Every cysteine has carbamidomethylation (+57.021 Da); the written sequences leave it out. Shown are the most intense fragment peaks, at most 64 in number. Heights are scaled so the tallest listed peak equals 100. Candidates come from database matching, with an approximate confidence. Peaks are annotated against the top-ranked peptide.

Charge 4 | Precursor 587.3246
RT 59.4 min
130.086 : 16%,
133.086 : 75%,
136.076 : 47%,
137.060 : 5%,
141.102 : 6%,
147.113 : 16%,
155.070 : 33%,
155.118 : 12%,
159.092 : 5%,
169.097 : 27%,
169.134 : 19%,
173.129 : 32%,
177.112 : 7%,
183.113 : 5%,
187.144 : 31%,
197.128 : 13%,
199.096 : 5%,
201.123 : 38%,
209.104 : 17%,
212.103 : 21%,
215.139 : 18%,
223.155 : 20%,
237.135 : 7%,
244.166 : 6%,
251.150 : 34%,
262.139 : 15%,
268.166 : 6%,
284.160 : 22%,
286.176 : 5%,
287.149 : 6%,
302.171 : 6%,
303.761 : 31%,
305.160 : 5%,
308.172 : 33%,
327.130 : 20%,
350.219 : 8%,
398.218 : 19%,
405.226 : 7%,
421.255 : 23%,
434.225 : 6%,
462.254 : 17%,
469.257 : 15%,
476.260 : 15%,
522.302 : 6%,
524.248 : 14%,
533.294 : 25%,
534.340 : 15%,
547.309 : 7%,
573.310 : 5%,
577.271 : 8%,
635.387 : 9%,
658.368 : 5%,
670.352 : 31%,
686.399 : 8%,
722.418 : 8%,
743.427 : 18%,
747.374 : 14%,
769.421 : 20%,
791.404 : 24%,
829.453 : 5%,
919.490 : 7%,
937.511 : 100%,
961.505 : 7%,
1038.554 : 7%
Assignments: 130.086 is y1-NH3+, 147.113 is y1+, 173.129 is a2+, 183.113 is b2-H2O+, 201.123 is b2+, 262.139 is y2+, 268.166 is internal PAV, 284.160 is b3-H2O+, 286.176 is internal TLA, 302.171 is b3+, 308.172 is internal AVH, 327.130 is internal PND, 350.219 is internal VHL, 405.226 is internal PAVH, 421.255 is internal LAVH, 434.225 is y12+++, 462.254 is y4+, 469.257 is y9++, 476.260 is internal PAVHA, 533.294 is y5+, 670.352 is y6+, 722.418 is b7+, 747.374 is y14-H2O++, 769.421 is y7+, 937.511 is y9+, 1038.554 is y10+
Suggested sequence: LSTLAVHLPNDFTPAVHASLDK (confidence 0.90)
Modifications: none
Monoisotopic mass: 2345.2379 Da
Mass error: +13.3 ppm
Observed mass: 2345.269 Da
Residues whose order the peaks leave open: L1-S2, L4-H7, L8-N10, D11-F12, P14-A15, S19-L20

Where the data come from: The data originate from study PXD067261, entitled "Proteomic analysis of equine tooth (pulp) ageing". Taxonomy: Equus caballus. Conditions of this sample: material: dental pulp of cheek tooth; extract: guanidine hydrochloride extract. Proteins were digested with trypsin. Data acquired on Q Exactive HF.